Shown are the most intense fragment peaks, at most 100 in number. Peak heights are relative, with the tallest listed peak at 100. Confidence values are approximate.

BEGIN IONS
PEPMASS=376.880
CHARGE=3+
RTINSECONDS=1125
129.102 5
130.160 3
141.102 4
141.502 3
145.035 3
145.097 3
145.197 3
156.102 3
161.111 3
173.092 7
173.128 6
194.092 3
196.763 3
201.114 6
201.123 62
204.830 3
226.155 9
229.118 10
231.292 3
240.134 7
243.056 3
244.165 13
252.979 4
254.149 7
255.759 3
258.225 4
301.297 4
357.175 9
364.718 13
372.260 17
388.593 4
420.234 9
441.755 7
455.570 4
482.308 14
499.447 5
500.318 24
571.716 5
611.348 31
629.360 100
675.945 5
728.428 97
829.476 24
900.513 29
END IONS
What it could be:
  DIATVEQKPK, very high, 99%
Theoretical neutral mass: 1127.6186 Da | Intensity explained: 81% | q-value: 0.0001 | Source protein: Translation initiation factor IF-3 (infC, P65139) | Neutral mass: 1127.618 Da | Residues whose order the peaks leave open: D1-I2, P9-K10
Labelled peaks: 129.102 y1-H2O+, 145.097 AT-CO internal, 173.092 AT internal, 201.123 a2+, 226.155 y2-H2O+, 229.118 b2+, 244.165 y2+, 357.175 VEQ internal, 364.718 y6++, 372.260 y3+, 441.755 y8-H2O++, 482.308 y4-H2O+, 500.318 y4+, 611.348 y5-H2O+, 629.360 y5+, 728.428 y6+, 829.476 y7+, 900.513 y8+

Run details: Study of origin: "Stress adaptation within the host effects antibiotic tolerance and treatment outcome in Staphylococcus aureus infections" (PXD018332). The material is from Staphylococcus aureus. Conditions of this sample: extract: insoluble protein fraction, trypsin digest. Proteolytic enzyme: trypsin. Spectra from Q Exactive.